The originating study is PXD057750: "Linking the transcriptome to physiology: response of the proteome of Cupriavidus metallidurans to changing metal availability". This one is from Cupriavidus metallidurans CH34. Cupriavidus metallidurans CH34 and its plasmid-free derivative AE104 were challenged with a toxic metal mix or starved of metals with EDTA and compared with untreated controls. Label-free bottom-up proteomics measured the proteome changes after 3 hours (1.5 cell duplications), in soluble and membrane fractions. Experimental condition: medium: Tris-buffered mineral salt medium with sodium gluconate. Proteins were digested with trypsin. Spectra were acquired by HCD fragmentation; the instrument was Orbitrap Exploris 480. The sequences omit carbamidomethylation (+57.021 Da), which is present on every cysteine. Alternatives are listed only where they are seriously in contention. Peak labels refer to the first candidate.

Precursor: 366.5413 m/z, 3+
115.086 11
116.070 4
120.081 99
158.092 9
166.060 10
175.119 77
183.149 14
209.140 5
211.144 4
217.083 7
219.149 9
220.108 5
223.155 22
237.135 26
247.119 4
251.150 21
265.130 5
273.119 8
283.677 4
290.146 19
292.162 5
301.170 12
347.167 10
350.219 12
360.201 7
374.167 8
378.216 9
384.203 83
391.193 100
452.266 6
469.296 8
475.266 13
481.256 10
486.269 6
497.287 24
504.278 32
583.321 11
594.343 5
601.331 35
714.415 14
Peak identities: 175.119 (y1 +R), 290.146 (y2 +D), 391.193 (y3 +T), 504.278 (y4 +L), 601.331 (y5 +P), 301.170 (y5^2), 714.415 (y6 +L), 384.203 (b3 +FVH), 497.287 (b4 +L), 594.343 (b5 +P), 158.092 (y1-NH3), 273.119 (y2-NH3), 374.167 (y3-NH3), 486.269 (y4-H2O), 583.321 (y5-H2O), 292.162 (y5-H2O^2), 219.149 (a2), 183.149 (internal LP-CO), 209.140 (internal VH-CO), 211.144 (internal LP), 217.083 (internal TD), 223.155 (internal HL-CO), 237.135 (internal VH), 251.150 (internal HL), 350.219 (internal VHL), 120.081 (immonium F)
Plausible peptides: {"FVHLPLTDR": 0.99}
Bond coverage: 6 of 8
Measured neutral mass: 1096.602 Da
Stretches of unproven order: F1-H3